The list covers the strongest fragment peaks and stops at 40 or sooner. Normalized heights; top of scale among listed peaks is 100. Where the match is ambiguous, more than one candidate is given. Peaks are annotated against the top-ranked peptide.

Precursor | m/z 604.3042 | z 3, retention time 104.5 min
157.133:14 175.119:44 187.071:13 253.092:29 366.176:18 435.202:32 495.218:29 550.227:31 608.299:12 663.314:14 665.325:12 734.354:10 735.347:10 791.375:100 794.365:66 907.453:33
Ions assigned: {"175.119": "y1 +R", "435.202": "y3 +ME", "550.227": "y4 +D", "663.314": "y5 +I", "734.354": "y6 +A", "791.375": "y7 +G", "253.092": "b2 +DH", "366.176": "b3 +L", "495.218": "b4 +E", "608.299": "b5 +L", "665.325": "b6 +G", "794.365": "b7 +E", "907.453": "b8 +L", "187.071": "internal-GE"}
Suggested sequence: DHLELGELLGAIDMER [leaning]; or DHLEIGEILGAIDMER [doubtful]; or DHLEIGELLGAIDMER [doubtful]
Mass alone cannot separate the I and L versions.
Precursor neutral mass: 1809.891 Da

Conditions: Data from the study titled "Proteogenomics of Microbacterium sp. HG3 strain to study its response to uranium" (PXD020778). Sample source (organism): Microbacterium sp. Sample conditions: strain: HG3. Digested with trypsin. Tandem mass spectra were obtained on Q Exactive HF.